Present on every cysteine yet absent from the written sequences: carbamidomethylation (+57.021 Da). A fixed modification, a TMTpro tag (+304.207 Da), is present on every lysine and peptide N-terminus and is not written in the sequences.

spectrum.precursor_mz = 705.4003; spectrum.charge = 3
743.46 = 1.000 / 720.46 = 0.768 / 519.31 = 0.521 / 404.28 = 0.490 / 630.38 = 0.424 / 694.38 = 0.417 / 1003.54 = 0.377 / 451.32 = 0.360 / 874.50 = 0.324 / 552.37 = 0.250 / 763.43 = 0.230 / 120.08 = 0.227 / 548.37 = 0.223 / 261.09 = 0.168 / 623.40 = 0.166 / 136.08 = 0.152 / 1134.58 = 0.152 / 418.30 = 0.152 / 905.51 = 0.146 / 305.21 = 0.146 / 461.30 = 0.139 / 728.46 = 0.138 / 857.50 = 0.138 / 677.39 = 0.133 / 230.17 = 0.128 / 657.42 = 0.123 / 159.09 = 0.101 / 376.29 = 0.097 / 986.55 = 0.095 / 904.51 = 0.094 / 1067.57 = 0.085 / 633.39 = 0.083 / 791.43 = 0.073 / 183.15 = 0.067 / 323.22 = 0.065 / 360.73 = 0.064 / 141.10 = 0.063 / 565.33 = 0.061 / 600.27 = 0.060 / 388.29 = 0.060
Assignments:
451.32	y1 +K
552.37	y2 +T
623.40	y3 +A
720.46	y4 +P
360.73	y4++
404.28	b1 +V
630.38	b3 +PE
743.46	b4 +L
874.50	b5 +M
1003.54	b6 +E
1134.58	b7 +M
376.29	a1
261.09	int(ME)
600.27	int(PELME)
120.08	immonium F
305.21	cleaved tag
Proposed sequence: VPELMEMFLPATK [high]
Modified residues: only the fixed ones
Elemental formula: C85[13C]14H162N16[15N]4O25S2
Calculated mass: 2113.1813 Da
Backbone bonds with an ion: 10 of 12
From protein: AP-1 complex subunit gamma-1 (Ap1g1, P22892)
Protein positions: 168-180
Species: Mus musculus
Precursor neutral mass: 2113.179 Da
Order not fixed by the main ion series: P2-E3, F8-L9

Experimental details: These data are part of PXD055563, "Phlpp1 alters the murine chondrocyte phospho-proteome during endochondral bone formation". The sample originates from Mus musculus. Sample conditions: material: chondrocytes; extract: total protein (unenriched); fraction: 09. Proteins were digested with trypsin. Which instrument? Orbitrap Fusion Lumos.